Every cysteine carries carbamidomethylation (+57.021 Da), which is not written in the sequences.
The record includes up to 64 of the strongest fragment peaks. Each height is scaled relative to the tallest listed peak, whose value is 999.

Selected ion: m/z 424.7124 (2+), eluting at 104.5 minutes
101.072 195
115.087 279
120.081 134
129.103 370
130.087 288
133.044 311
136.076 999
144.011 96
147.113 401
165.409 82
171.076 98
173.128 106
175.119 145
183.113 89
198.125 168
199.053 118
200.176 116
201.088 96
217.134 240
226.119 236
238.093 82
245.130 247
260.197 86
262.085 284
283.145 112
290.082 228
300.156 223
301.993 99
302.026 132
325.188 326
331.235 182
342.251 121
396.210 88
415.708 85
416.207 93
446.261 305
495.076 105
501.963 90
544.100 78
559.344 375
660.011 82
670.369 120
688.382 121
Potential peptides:
1. CEIDALK - 99%
Intensity explained: 42%
Cleavages seen: 6 of 6
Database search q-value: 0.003
Source protein: Desmin (DES, P17661)
Neutral mass: 847.410 Da
Termini: one end was not made by the enzyme
Peak assignments: {"y1-H2O": 129.103, "y1-NH3": 130.087, "a1": 133.044, "y1": 147.113, "y2": 260.197, "a2": 262.085, "b2": 290.082, "int. IDA": 300.156, "y3": 331.235, "parent-H2O++": 415.708, "parent-NH3++": 416.207, "y4": 446.261, "y5": 559.344, "y6-H2O": 670.369, "y6": 688.382}

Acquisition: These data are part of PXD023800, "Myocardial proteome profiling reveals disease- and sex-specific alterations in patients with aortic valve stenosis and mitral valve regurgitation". Organism of origin: Homo sapiens. Enzymatic digestion was performed using trypsin. Fragmentation technique: HCD.